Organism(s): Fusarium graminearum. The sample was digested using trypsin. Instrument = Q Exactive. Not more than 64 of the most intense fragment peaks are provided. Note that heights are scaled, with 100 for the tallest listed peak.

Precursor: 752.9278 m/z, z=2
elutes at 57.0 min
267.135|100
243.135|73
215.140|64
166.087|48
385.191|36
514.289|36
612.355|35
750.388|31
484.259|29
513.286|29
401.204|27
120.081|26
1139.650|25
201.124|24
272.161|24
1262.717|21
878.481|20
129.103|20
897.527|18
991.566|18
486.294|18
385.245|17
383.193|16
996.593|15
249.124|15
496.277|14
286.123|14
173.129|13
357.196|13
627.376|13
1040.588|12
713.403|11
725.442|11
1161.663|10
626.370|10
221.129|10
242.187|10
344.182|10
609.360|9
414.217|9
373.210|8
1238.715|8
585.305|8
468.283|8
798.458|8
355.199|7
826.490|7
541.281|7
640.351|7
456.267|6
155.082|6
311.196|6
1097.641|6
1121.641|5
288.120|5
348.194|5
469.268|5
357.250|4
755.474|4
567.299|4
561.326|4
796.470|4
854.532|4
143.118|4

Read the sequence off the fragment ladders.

The precursor has m/z 752.9278 and charge 2+, which gives a neutral mass of 1503.841 Da.

y series, read from the C-terminus, beginning at water plus a proton (19.018):
y1 166.087: +147.069 = F
y2 267.135: +101.048 = T
y 750.388: +483.253 = an open gap
y 878.481: +128.093 = K
y 991.566: +113.085 = L/I
y 1161.663: +170.097 = a gap that may be A + V, or G + L/I (this step gives no order)
y 1262.717: +101.054 = T
Delta (MH+ - last y): 242.13 = a gap that may be E + L/I, or K + N (this step gives no order)

b series, N-terminal end first, starting from the mass of a proton (1.007):
b2 243.135: +242.128 = a gap that may be E + L/I, or K + N (this step gives no order)
b3 344.182: +101.047 = T
b4 401.204: +57.022 = G
b5 514.289: +113.085 = L/I
b6 627.376: +113.087 = L/I
b7 755.474: +128.098 = K
b 1040.588: +285.114 = an open gap
b 1139.650: +99.062 = V
b 1238.715: +99.065 = V
Difference between MH+ less water and the last b ion: 248.12 = a gap that may be F + T (this step gives no order)

Reading, N- to C-terminus: [gap 242.128]TGLLK[gap 285.114]VVTF (unresolved stretches are given as masses). L is written for L/I.

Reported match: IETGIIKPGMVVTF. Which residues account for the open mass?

242.128 = IE (calculated 242.127)
285.114 = PGM (calculated 285.115)
Peptide mass: 1503.837 Da (calculated).

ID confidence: almost certain
Assignments: F immonium 120.081, int. PG 155.082, y1 166.087, int. VT-CO 173.129, int. VT 201.124, a2 215.140, int. IK 242.187, b2 243.135, y2-H2O 249.124, y2 267.135, int. TGI 272.161, int. PGM 286.123, int. ETG 288.120, b3 344.182, y3-H2O 348.194, a4 373.210, b4-H2O 383.193, int. PGMV 385.191, int. TGII 385.245, b4 401.204, int. KPGM 414.217, int. PGMVV 484.259, a5 486.294, b5 514.289, b11-H2O(2+) 561.326, int. PGMVVT 585.305, b6-H2O 609.360, b6 627.376, y7 750.388, b7 755.474, y8 878.481, y9 991.566, b10 1040.588, b11-H2O 1121.641, b11 1139.650, y11 1161.663, b12 1238.715, y12 1262.717